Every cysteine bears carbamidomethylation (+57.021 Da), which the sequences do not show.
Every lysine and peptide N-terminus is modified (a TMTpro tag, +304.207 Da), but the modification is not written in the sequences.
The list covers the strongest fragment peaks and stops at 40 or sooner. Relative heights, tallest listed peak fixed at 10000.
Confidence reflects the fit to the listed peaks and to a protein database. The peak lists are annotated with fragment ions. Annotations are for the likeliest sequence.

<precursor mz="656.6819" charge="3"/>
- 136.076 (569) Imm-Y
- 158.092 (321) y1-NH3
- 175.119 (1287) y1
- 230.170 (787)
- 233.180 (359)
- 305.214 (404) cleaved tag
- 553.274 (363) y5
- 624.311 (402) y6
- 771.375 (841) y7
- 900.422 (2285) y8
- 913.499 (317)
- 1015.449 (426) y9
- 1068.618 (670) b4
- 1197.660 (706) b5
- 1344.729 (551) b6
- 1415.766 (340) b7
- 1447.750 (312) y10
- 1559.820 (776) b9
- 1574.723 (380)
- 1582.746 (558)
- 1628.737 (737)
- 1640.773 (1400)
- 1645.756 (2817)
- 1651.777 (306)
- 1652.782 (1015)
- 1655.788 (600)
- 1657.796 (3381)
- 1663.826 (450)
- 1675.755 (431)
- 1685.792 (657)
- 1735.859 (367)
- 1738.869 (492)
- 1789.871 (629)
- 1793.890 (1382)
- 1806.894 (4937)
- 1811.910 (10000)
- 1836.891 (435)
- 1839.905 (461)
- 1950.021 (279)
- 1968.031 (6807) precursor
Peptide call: SEKDEFASGYAR (0.99)
Modifications: only the fixed ones
Molecular formula: C74[13C]14H136N18[15N]4O28
Calculated monoisotopic mass: 1967.0246 Da
Error: -0.3 ppm
Share of listed intensity explained: 34%
Organism: Python bivittatus
Precursor neutral mass: 1967.024 Da

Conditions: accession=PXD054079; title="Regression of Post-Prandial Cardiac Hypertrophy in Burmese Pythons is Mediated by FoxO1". Source organism: Python bivittatus. Experimental condition: material: heart ventricle tissue; mixed: pooled feeding timepoints (TMT multiplex). The digestion used trypsin. Analysis was carried out on Q Exactive HF-X. Fragment m/z values are singly charged equivalents where a charge could be assigned, and as recorded otherwise.